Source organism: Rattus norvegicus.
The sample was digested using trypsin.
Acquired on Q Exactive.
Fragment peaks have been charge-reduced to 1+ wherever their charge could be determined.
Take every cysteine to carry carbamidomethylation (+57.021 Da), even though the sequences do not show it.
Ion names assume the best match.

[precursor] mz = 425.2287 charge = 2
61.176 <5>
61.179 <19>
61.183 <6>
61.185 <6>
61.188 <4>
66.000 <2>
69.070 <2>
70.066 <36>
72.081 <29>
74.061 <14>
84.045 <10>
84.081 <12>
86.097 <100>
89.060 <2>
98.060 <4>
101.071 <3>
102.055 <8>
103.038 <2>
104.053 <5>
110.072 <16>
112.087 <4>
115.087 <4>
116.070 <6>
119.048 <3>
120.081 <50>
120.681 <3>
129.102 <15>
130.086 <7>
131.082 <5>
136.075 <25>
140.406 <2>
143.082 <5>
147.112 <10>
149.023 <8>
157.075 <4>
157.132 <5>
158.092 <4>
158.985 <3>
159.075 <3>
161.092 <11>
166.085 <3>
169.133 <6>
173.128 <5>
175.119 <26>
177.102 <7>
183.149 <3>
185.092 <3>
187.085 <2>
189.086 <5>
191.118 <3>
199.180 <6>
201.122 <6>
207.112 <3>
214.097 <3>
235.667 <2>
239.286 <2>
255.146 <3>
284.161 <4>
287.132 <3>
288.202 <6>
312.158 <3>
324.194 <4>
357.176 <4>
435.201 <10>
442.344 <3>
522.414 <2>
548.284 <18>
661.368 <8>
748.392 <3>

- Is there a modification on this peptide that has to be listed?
  Modifications to report: none.

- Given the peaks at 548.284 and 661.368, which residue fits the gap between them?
  Observed difference: 113.084. Matching residue: leucine or isoleucine (L/I). Residue mass: 113.084.

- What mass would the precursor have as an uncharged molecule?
  With 1.00728 as the proton mass, (m/z − 1.00728) × 2 = 848.443 Da.

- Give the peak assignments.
  m/z 175.119: y1
m/z 435.201: y3
m/z 548.284: y4
m/z 661.368: y5
m/z 189.086: b2
m/z 158.092: y1-NH3
m/z 287.132: y2-NH3
m/z 284.161: b3-H2O
m/z 74.061: a1
m/z 161.092: a2
m/z 84.045: Imm-E-H2O
m/z 86.097: Imm-L/I
m/z 102.055: Imm-E
m/z 104.053: Imm-M
m/z 112.087: Imm-R-NH3

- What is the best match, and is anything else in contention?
  TSLLMER (near certain, 98%)

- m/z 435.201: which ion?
  m/z 435.201 is due to y3, that is, the last 3 residues (MER), charge 1+.